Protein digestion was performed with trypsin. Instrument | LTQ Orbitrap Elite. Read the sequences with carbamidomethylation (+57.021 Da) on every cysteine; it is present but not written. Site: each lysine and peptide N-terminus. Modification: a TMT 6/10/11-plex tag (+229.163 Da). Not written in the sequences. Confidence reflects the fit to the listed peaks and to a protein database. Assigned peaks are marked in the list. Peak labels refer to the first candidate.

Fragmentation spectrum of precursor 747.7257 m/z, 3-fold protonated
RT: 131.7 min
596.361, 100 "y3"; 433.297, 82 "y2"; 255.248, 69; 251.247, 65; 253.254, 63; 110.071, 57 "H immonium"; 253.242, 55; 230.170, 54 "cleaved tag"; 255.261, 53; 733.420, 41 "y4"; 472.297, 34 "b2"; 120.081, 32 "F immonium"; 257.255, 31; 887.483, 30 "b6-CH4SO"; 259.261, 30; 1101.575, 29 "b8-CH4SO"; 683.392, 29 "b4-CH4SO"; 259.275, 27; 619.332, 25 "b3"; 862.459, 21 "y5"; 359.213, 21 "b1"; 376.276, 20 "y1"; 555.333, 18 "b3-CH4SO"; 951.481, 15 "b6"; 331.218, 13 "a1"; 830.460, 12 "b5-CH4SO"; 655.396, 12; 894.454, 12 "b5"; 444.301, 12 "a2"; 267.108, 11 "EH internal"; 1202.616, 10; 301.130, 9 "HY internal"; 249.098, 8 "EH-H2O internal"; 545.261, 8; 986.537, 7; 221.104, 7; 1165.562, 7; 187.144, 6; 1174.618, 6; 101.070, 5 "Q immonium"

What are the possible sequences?
1. ELM[Oxidation]QFGVDTIEHYGK (confidence 99%)

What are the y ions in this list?
y1, y2, y3, y4 and y5.

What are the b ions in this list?
b1, b2, b3, b5 and b6.

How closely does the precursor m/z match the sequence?
Compared with the calculated m/z (747.7257), the error amounts to 0.0 ppm.

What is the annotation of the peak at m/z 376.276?
The m/z 376.276 peak is y1, meaning the last residue (K), charge 1+.